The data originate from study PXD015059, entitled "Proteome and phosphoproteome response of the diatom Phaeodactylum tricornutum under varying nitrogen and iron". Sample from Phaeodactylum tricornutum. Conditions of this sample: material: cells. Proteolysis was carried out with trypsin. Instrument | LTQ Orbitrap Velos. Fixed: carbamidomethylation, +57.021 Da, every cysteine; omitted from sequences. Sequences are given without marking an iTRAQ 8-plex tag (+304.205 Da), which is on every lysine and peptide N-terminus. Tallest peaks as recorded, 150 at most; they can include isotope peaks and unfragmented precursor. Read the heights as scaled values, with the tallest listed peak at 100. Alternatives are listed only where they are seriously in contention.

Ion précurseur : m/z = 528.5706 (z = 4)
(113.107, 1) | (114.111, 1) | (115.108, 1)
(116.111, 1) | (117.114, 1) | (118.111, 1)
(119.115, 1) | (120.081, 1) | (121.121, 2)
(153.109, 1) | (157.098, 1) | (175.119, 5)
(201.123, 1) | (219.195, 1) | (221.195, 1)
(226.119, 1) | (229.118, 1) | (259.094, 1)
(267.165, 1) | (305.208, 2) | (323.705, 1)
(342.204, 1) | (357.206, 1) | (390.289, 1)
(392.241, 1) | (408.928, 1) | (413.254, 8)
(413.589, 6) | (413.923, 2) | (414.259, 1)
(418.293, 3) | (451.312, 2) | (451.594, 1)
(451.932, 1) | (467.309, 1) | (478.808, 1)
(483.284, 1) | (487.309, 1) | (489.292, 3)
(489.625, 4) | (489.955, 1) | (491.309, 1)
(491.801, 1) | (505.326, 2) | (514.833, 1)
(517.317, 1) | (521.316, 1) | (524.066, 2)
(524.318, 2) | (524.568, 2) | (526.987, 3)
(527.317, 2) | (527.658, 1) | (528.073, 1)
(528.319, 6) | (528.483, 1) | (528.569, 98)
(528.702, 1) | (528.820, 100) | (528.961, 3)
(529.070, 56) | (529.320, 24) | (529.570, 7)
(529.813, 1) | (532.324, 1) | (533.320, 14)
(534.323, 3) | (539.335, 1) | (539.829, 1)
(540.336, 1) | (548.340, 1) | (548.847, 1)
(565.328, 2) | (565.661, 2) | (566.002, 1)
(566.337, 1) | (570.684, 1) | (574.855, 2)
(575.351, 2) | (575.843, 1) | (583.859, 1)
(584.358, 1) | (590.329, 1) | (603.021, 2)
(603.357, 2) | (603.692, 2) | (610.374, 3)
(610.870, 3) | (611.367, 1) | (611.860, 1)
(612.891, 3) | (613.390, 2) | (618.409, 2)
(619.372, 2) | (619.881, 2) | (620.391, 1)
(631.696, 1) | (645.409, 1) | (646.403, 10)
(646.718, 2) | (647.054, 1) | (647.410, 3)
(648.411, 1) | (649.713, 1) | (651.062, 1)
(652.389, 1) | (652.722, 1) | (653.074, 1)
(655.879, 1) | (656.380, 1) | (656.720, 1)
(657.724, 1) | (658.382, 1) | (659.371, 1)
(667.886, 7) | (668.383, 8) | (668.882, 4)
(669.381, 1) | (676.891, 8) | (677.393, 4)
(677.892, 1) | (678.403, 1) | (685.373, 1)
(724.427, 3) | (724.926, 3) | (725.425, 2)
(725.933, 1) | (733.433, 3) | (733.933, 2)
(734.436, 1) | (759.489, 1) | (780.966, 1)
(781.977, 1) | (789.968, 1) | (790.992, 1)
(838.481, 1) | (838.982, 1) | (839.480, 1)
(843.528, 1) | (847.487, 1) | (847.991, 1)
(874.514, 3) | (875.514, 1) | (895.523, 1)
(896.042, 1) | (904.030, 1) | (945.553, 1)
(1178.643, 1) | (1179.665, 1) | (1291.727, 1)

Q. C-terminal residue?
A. Arginine [R].

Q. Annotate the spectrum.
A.
p++++ 13C 528.820
p++++ 528.569
p++++ 13C2 529.070
p++++ 13C3 529.320
b2+ 533.320
b3+ 646.403
y12-NH3++ 668.383
y11+++ 413.254
y12++ 676.891
y12-H2O++ 667.886
y11+++ 13C 413.589
y1+ 175.119
y12++ 13C 677.393
y13+++ 13C 489.625
y12-NH3++ 13C 668.882
y13+++ 489.292
y13-H2O++ 724.427
y13-H2O++ 13C 724.926
y11-NH3++ 610.870
b2+ 13C 534.323
b5+ 874.514
b1+ 418.293
y13++ 733.433
b3+ 13C 647.410
y11-H2O++ 610.374
y10-NH3++ 575.351
p-NH3++++ 524.318
y13-H2O++ 13C2 725.425
a3+ 618.409
reporter 121.121
y11+++ 13C2 413.923
p-NH3++++ 13C 524.568
a2+ 505.326
y13++ 13C 733.933
y15+++ 565.328
y11++ 619.372
p-H2O++++ 524.066
y10-H2O++ 574.855
y15+++ 13C 565.661
y12++ 13C2 677.892
DI internal 229.118
y15-H2O++ 13C 838.982
y10++ 583.859
y11-NH3++ 13C 611.367
y15-H2O++ 838.481
y12+++ 13C 451.932
y13++ 13C2 734.436
b5+ 13C 875.514
y9-NH3++ 539.829
reporter 113.107
reporter 117.114
y12-NH3++ 13C2 669.381
reporter 119.115
y15++ 847.487
y12+++ 451.594
y13+++ 13C2 489.955
reporter 114.111
reporter 115.108
y13-H2O++ 13C3 725.933
reporter 116.111
y15-H2O++ 13C2 839.480
y10++ 13C 584.358
y14-H2O++ 780.966
y9-H2O++ 539.335
y11+++ 13C3 414.259
y15++ 13C 847.991
b3+ 13C2 648.411
y8-NH3++ 483.284
b4+ 759.489
DI-CO internal 201.123
DIL internal 342.204
reporter 118.111
y6++ 357.206
y8++ 491.801
y9++ 548.340
y14++ 789.968
y9++ 13C 548.847
b6+ 945.553

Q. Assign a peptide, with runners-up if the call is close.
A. IDILDAALLRPGRIDR (0.99)

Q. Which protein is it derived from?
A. AAA+ ATPase domain-containing protein (PTTT1_LOCUS20217, A0A8J9X3G6), residues 264 to 279.

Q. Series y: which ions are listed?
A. y1, y6, y8, y9, y10, y11, y12, y13, y14 and y15.